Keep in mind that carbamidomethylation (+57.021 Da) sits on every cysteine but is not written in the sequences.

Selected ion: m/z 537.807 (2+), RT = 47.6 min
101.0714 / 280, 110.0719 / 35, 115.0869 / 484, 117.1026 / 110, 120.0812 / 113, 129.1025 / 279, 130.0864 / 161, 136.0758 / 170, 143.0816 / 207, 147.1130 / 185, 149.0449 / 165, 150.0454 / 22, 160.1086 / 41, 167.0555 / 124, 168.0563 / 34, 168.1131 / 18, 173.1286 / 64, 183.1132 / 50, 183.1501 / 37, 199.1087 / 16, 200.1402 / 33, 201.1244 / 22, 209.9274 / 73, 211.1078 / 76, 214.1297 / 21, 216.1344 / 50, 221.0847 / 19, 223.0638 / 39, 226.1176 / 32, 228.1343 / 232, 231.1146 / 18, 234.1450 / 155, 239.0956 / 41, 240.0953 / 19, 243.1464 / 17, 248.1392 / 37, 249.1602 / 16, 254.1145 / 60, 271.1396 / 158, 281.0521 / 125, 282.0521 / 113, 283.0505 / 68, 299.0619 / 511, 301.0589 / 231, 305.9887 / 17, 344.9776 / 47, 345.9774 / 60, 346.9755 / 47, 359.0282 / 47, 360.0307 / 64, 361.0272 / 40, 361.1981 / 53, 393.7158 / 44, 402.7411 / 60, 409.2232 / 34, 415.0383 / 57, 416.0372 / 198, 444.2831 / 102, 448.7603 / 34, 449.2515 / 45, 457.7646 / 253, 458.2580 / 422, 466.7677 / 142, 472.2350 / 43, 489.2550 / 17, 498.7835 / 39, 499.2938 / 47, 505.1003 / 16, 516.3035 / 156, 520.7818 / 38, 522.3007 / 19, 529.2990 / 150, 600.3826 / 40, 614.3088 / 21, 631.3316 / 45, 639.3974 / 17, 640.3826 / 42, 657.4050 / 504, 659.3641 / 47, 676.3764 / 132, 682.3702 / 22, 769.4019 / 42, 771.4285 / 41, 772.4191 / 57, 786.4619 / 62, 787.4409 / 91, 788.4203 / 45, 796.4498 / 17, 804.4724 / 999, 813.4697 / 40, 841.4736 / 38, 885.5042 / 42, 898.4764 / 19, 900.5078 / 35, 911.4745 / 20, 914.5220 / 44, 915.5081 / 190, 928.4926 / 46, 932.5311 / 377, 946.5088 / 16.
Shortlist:
1. (carb)-VQFGRPLSK [moderate]
Peak annotations: Q immonium at 101.0714; a1 at 115.0869; F immonium at 120.0812; y1-H2O at 129.1025; y1-NH3 at 130.0864; b1 at 143.0816; y1 at 147.1130; internal LS-CO at 173.1286; internal LS-H2O at 183.1132; internal LS at 201.1244; y4-NH3^2 at 214.1297; y2-H2O at 216.1344; y2 at 234.1450; a2 at 243.1464; b2-NH3 at 254.1145; b2 at 271.1396; internal FGR at 361.1981; y7^2 at 402.7411; y4 at 444.2831; y8-H2O^2 at 457.7646; y8-NH3^2 at 458.2580; y8^2 at 466.7677; internal QFGR at 489.2550; precursor-NH3^2 at 529.2990; y5 at 600.3826; b5-NH3 at 614.3088; b5 at 631.3316; y6-H2O at 639.3974; y6-NH3 at 640.3826; y6 at 657.4050; y7-H2O at 786.4619; y7-NH3 at 787.4409; y7 at 804.4724; a7 at 813.4697; b7 at 841.4736; a8 at 900.5078; b8-NH3 at 911.4745; y8-H2O at 914.5220; y8-NH3 at 915.5081; b8 at 928.4926; y8 at 932.5311

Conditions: Organism of origin: Clostridioides difficile 630. Enzyme used for proteolysis: trypsin. Instrument = Q Exactive HF; fragmentation = HCD.